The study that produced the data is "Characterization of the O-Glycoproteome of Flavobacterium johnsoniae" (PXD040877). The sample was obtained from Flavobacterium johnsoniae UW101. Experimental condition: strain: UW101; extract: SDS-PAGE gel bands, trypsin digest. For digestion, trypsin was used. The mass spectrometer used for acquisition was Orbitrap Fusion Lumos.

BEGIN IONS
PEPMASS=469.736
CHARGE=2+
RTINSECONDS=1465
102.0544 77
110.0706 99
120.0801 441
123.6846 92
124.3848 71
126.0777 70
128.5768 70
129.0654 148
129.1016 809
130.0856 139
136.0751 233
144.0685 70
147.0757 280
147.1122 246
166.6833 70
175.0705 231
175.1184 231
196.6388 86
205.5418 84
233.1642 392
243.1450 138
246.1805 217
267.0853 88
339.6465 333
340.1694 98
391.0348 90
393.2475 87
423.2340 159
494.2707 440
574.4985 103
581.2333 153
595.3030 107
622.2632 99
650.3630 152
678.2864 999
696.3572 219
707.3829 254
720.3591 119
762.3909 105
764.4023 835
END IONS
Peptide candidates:
1. SSGGGVAFTR | confident, 99%
Calculated mass: 937.4617 Da; Intensity explained: 35%; Bond coverage: 6 of 9; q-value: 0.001; Source protein: ATP-dependent exoDNAse (Exonuclease V) alpha subunit-helicase superfamily I member-like protein (Fjoh_4515, A5FBA5); Location: 104-113; Taxon: Flavobacterium johnsoniae; Neutral mass: 937.457 Da
Explained peaks: 764.4023 -> y8+; 120.0801 -> imm. F; 494.2707 -> y4+; 147.0757 -> a2+; 707.3829 -> y7+; 175.1184 -> y1+; 175.0705 -> b2+; 423.2340 -> y3+; 650.3630 -> y6+